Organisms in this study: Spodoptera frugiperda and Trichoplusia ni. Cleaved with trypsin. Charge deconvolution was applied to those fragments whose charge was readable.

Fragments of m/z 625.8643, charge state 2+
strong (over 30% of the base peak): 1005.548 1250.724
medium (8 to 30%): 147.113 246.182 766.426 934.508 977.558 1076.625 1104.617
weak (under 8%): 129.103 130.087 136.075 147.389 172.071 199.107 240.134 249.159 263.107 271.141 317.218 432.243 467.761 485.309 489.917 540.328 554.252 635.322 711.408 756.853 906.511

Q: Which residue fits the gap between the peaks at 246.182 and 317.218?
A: The spacing of 71.036 matches alanine (A), whose residue mass is 71.037.

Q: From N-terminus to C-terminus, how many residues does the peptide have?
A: It contains 12 residues.

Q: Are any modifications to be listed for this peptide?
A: Modifications to report: none.

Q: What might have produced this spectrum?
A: GNVLRPEPAAVK [high]

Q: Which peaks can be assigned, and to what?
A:
| m/z | ion |
|---|---|
| 129.103 | y1-H2O |
| 130.087 | y1-NH3 |
| 147.113 | y1 |
| 172.071 | b2 |
| 240.134 | internal-PAA |
| 246.182 | y2 |
| 271.141 | b3 |
| 317.218 | y3 |
| 432.243 | b8 2+ |
| 467.761 | b9 2+ |
| 485.309 | y5 |
| 540.328 | b5 |
| 711.408 | y7 |
| 766.426 | b7 |
| 934.508 | b9 |
| 977.558 | a10 |
| 1005.548 | b10 |
| 1076.625 | a11 |
| 1104.617 | b11 |
| 1250.724 | precursor |

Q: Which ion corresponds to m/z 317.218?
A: m/z 317.218, ion y3, the last 3 residues (AVK), charge 1+.

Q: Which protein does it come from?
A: GTP-binding protein 1 (LOC118266864, A0A9R0D0S0, Spodoptera frugiperda), residues 533 to 544; number of other genes with the same peptide: 2.

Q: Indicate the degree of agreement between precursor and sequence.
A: Compared with the calculated m/z (625.8644), the error amounts to -0.2 ppm.

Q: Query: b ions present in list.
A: b2, b3, b5, b7, b8, b9, b10 and b11.